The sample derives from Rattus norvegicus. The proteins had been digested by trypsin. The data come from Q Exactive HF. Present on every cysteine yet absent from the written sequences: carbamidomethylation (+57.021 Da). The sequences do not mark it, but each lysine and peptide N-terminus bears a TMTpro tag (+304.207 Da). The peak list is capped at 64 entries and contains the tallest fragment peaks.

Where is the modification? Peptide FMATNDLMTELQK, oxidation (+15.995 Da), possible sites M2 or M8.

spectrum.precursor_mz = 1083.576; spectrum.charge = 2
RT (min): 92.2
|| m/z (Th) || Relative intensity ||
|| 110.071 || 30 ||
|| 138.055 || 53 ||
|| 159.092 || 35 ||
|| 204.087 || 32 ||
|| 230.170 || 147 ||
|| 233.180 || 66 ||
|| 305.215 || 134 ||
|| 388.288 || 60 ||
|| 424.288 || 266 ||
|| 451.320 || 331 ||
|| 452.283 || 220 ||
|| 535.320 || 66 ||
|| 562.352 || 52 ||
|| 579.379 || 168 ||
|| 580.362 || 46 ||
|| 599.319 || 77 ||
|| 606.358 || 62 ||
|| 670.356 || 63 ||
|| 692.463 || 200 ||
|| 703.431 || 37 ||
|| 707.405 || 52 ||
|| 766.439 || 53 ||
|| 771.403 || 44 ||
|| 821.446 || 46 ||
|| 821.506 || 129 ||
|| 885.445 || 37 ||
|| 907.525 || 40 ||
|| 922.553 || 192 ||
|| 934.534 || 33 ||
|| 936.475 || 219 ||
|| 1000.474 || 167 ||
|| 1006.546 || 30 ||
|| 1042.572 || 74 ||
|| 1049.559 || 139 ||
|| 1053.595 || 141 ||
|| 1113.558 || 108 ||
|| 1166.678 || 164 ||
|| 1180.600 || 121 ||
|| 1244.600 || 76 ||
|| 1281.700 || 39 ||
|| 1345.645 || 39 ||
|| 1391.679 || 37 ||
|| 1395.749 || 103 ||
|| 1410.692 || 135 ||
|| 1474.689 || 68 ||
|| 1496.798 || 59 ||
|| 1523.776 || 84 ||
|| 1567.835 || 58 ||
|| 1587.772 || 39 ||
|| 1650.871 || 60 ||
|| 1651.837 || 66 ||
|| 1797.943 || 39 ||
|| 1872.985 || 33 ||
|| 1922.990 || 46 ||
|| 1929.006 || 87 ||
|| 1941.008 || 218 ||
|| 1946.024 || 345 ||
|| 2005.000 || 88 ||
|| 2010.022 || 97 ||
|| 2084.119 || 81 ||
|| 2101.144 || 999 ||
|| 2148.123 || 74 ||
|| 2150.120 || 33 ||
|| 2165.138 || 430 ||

Modification site M2, peptide FM(ox)ATNDLMTELQK. When tested against b6 at 1000.474, y6 at 1053.595 and y7 at 1166.678, the placement at M2 holds and the placement at M8 does not.

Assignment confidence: high
Fragment ions: 451.320 (y1 +K) | 579.379 (y2 +Q) | 692.463 (y3 +L) | 821.506 (y4 +E) | 922.553 (y5 +T) | 1053.595 (y6 +M) | 1166.678 (y7 +L) | 1281.700 (y8 +D) | 1395.749 (y9 +N) | 1496.798 (y10 +T) | 1567.835 (y11 +A) | 452.283 (b1 +F) | 599.319 (b2 +M(ox)) | 670.356 (b3 +A) | 771.403 (b4 +T) | 885.445 (b5 +N) | 1000.474 (b6 +D) | 1113.558 (b7 +L) | 1244.600 (b8 +M) | 1345.645 (b9 +T) | 1474.689 (b10 +E) | 1587.772 (b11 +L) | 562.352 (y2-NH3) | 1650.871 (y12-CH4SO) | 535.320 (b2-CH4SO) | 606.358 (b3-CH4SO) | 707.405 (b4-CH4SO) | 821.446 (b5-CH4SO) | 936.475 (b6-CH4SO) | 1049.559 (b7-CH4SO) | 1180.600 (b8-CH4SO) | 1410.692 (b10-CH4SO) | 1523.776 (b11-CH4SO) | 1651.837 (b12-CH4SO) | 424.288 (a1) | 305.215 (intact tag)